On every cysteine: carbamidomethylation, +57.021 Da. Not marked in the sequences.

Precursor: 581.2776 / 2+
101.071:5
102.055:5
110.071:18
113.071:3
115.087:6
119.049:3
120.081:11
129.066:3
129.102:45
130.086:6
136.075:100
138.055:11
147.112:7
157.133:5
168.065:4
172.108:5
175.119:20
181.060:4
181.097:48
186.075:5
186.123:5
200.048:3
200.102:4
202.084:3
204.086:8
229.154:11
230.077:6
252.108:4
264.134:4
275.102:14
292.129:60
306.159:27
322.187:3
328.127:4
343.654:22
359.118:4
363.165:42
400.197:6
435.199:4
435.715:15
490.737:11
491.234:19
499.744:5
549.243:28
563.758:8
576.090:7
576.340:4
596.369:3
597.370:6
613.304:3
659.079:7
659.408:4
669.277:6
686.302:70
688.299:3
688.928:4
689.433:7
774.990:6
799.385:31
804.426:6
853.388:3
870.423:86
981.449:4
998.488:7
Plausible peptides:
- YQAIHNEMR (confident, 99%)
Mods: none; Formula: C49H76N16O15S; Mass error: +0.8 ppm; Explained intensity: 70%; Organism: Homo sapiens; Order taken from the database: none
Marked peaks:
| m/z | ion |
|---|---|
| 175.119 | y1 |
| 306.159 | y2 |
| 435.199 | y3 |
| 549.243 | y4 |
| 686.302 | y5 |
| 343.654 | y5^2+ |
| 799.385 | y6 |
| 400.197 | y6^2+ |
| 870.423 | y7 |
| 435.715 | y7^2+ |
| 998.488 | y8 |
| 499.744 | y8^2+ |
| 292.129 | b2 |
| 363.165 | b3 |
| 613.304 | b5 |
| 669.277 | y5-NH3 |
| 853.388 | y7-NH3 |
| 981.449 | y8-NH3 |
| 490.737 | y8-H2O^2+ |
| 491.234 | y8-NH3^2+ |
| 275.102 | b2-NH3 |
| 264.134 | a2 |
| 172.108 | internal-QA-CO |
| 200.102 | internal-QA |
| 252.108 | internal-HN |
| 322.187 | internal-AIH |
| 101.071 | immonium Q |
| 102.055 | immonium E |
| 110.071 | immonium H |
| 136.075 | immonium Y |

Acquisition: Sample source (organism): Homo sapiens. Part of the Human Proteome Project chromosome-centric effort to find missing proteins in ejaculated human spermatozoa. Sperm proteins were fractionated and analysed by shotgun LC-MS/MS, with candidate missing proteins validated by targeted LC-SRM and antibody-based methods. Recorded for this sample: material: ejaculated spermatozoa. Ion dissociation was performed by HCD.